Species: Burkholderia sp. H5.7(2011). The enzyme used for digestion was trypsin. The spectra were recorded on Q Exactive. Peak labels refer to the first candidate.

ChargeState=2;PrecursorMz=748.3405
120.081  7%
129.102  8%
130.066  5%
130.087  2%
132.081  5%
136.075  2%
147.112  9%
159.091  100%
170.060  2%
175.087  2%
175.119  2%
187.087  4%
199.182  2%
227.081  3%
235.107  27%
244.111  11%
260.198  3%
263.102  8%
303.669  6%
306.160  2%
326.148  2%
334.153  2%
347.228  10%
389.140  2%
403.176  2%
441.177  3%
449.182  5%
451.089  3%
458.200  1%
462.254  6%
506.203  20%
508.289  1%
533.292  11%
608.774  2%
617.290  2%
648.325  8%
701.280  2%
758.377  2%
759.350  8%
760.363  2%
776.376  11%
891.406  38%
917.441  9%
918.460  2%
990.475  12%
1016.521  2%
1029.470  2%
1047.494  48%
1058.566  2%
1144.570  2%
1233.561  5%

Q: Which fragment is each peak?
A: 147.112 -> y1 | 260.198 -> y2 | 347.228 -> y3 | 462.254 -> y4 | 533.292 -> y5 | 648.325 -> y6 | 776.376 -> y7 | 891.406 -> y8 | 990.475 -> y9 | 1047.494 -> y10 | 617.290 -> y11++ | 263.102 -> b2 | 449.182 -> b3 | 506.203 -> b4 | 129.102 -> y1-H2O | 130.087 -> y1-NH3 | 759.350 -> y7-NH3 | 608.774 -> y11-NH3++ | 235.107 -> a2 | 306.160 -> internal FW-CO | 334.153 -> internal FW | 458.200 -> internal WGVD | 120.081 -> imm(F) | 159.091 -> imm(W)

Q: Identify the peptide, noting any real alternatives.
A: {"DFWGVDQDADSLK": "99%"}

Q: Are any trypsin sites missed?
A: The peptide contains none.

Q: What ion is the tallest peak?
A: Assignment for m/z 159.091: imm(W), i.e. the immonium ion of tryptophan.